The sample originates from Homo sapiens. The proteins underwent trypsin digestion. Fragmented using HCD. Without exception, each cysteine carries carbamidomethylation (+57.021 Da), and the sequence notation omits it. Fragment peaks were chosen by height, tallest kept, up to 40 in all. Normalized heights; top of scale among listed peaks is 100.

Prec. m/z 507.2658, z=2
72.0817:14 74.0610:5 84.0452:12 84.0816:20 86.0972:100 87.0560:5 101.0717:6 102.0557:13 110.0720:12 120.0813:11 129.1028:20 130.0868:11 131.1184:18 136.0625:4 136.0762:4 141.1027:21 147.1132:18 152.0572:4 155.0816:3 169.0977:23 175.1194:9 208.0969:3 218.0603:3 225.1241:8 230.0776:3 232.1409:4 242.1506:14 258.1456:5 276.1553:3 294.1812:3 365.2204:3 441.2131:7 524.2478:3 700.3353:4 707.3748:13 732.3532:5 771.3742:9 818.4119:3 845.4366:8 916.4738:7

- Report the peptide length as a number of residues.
  9 residues long.

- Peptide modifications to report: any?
  No, none.

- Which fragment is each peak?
  - y1+ +K, 147.1132
- y2+ +E, 276.1553
- y6+, 732.3532
- y7+ +L, 845.4366
- y8+ +A, 916.4738
- b2+ +PA, 169.0977
- y1-H2O+, 129.1028
- y1-NH3+, 130.0868
- y2-H2O+, 258.1456
- a2+, 141.1027
- ND internal, 230.0776
- imm E-H2O, 84.0452
- imm K-NH3, 84.0816
- imm L/I, 86.0972
- imm N, 87.0560
- imm E, 102.0557

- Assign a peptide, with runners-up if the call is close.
  PALNDNLEK - confident, 99%

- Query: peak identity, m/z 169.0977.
  The peak at m/z 169.0977 belongs to b2+, i.e. the first 2 residues (PA), charge 1+.

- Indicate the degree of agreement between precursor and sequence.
  The calculated m/z comes out at 507.2667, for an error of -1.9 ppm.

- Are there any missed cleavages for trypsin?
  None present.